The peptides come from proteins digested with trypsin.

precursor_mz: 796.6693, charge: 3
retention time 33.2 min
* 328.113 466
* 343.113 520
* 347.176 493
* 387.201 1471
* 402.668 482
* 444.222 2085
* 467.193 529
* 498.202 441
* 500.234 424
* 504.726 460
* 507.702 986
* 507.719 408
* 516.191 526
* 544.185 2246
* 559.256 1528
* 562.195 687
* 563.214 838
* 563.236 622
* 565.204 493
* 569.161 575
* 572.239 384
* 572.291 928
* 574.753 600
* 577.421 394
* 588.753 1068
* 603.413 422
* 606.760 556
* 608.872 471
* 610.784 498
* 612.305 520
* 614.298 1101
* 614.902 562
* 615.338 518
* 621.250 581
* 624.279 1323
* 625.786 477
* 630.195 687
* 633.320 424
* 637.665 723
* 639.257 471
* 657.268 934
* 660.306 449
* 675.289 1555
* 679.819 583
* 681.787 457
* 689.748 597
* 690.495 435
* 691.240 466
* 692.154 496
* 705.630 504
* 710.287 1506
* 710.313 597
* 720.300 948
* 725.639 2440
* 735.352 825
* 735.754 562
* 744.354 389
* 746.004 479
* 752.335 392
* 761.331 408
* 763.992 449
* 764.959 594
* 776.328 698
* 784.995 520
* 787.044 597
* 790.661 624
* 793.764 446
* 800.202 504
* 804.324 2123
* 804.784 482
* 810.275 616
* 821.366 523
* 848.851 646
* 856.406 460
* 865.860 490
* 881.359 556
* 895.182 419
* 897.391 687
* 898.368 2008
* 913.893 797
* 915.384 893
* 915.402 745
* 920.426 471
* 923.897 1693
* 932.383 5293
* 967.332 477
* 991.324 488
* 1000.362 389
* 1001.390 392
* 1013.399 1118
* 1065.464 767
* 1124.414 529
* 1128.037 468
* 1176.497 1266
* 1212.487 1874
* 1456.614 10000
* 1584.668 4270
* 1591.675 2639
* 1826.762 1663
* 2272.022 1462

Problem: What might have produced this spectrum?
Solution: EESSELEQPFAQDTSS(+79.97)VGPDR
Estimated probability: 0.99
Competing matches: none

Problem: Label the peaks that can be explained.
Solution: 328.113 b3-H2O+, 387.201 y3+, 444.222 y4+, 498.202 y9-H2O++, 500.234 ELEQ internal, 544.185 b5-H2O+, 562.195 b5+, 606.760 y11++, 612.305 y6-H3PO4+, 657.268 b6-H2O+, 675.289 b6+, 679.819 y13-H3PO4++, 710.287 y6+, 720.300 y13-NH3++, 776.328 a7+, 790.661 p-H2O+++, 804.324 b7+, 848.851 y15-NH3++, 898.368 y8+, 913.893 y16++, 915.402 y9-H3PO4+, 932.383 b8+, 1013.399 y9+, 1065.464 y19++, 1124.414 y10-NH3+, 1176.497 b10+, 1212.487 y11+, 1456.614 y13+, 1584.668 y14+, 1591.675 b14+, 1826.762 y16+

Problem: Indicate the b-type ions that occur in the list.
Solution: b5, b6, b7, b8, b10 and b14.